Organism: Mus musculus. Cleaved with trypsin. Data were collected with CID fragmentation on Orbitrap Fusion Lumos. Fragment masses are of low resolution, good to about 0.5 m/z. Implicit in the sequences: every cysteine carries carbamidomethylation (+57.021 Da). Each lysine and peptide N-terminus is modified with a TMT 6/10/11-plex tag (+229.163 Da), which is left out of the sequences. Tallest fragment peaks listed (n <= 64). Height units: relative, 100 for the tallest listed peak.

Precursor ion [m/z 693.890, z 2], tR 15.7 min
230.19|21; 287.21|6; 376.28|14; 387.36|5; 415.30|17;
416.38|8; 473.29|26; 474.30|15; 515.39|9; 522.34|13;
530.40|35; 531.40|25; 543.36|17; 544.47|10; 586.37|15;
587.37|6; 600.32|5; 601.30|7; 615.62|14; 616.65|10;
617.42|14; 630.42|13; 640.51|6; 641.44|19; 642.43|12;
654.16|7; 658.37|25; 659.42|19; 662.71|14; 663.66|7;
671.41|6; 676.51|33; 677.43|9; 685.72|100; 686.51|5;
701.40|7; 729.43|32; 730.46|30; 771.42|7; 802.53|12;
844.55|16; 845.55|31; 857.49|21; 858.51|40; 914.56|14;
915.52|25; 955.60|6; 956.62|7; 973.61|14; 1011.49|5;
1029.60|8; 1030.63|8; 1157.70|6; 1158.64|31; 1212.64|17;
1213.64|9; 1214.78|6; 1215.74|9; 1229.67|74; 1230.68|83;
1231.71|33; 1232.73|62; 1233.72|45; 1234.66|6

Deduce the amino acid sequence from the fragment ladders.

The precursor ion at m/z 693.890 carries charge 2+, so its neutral mass is 1385.765 Da.

y series, read from the C-terminus, beginning at water plus a proton (19.018):
y1 376.28: +357.26 = K(+229.16)
y2 473.29: +97.01 = P
y3 530.40: +57.11 = G
y4 658.37: +127.97 = Q
y? 844.55: +186.18 = a gap (could be W, or A + D, or E + G, or S + V, in either order)
Step from the final y ion to the whole peptide (MH+): 542.22 = unidentified residues

Series: b; read from: N-terminus; start: a proton (1.007):
b1 287.21: +286.20 = G with the terminal +229.16
b2 415.30: +128.09 = Q
b3 543.36: +128.06 = Q
b4 600.32: +56.96 = G
b5 729.43: +129.11 = E
b6 857.49: +128.06 = Q
b7 914.56: +57.07 = G
b8 1011.49: +96.93 = P
Beyond the last b ion, up to the whole peptide (MH+, less water): 357.27 = K(+229.16)

The peptide matched here is GQQGEQGPK; its mass is calculated as 1385.767 Da.

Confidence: very strong
Peaks accounted for: 287.21 b1, 376.28 y1, 387.36 a2, 415.30 b2, 473.29 y2, 515.39 a3, 530.40 y3, 543.36 b3, 600.32 b4, 640.51 y4-H2O, 641.44 y4-NH3, 658.37 y4, 701.40 a5, 729.43 b5, 844.55 y6, 857.49 b6, 914.56 b7, 955.60 y7-NH3, 1011.49 b8